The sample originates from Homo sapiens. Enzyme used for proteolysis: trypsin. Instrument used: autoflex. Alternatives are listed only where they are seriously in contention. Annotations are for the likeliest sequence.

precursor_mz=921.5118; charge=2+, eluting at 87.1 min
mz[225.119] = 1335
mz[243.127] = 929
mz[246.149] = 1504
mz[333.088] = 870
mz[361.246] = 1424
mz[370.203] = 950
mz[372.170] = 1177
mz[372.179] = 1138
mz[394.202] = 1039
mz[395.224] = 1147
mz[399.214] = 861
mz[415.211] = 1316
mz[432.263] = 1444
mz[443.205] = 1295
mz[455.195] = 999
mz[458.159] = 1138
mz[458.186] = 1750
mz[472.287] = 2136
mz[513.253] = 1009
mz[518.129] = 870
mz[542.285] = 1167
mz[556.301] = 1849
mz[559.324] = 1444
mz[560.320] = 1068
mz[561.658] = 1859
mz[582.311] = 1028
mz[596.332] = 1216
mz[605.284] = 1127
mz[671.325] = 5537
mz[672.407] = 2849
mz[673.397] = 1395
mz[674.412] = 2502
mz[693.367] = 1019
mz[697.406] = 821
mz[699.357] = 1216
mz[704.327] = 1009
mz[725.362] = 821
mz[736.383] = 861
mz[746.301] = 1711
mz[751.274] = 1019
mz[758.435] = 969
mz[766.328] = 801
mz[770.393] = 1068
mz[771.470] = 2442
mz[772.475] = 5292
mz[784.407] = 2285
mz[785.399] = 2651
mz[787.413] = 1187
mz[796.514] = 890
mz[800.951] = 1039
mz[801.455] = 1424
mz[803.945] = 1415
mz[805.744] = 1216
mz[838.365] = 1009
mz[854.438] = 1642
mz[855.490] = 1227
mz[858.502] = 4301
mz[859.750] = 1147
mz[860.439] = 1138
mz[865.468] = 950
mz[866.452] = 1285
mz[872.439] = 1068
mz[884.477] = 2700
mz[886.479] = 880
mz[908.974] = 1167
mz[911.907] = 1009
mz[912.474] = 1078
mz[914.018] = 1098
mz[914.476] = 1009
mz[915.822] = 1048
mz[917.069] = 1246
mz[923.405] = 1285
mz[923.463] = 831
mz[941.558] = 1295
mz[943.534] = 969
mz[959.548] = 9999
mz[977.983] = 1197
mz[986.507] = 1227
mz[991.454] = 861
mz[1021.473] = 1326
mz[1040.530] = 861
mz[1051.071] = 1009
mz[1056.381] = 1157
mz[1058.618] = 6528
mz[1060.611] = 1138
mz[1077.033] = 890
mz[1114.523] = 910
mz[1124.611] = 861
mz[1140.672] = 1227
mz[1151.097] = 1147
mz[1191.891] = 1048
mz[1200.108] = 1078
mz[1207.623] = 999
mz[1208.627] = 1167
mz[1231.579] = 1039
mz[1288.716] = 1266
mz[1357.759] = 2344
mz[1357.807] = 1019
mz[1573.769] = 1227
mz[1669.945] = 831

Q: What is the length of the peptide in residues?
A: Number of residues: 17.

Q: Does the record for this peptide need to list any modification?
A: No, nothing to report.

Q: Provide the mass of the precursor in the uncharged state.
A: 1841.009 Da. Working: subtract the proton mass 1.00728 from the m/z, then multiply by 2.

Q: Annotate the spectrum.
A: 472.287 = y4; 559.324 = y5; 672.407 = y6; 771.470 = y7; 858.502 = y8; 959.548 = y9; 1058.618 = y10; 1357.759 = y13; 372.179 = b3; 556.301 = b5; 671.325 = b6; 784.407 = b7; 542.285 = y5-NH3; 225.119 = b2-H2O; 865.468 = b8-H2O

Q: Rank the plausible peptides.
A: LEEIADLVTSVLSSPIR
How sure: near certain, 99%
Lower-ranked matches: none

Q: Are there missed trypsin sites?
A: None were missed.

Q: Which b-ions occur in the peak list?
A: b3, b5, b6 and b7.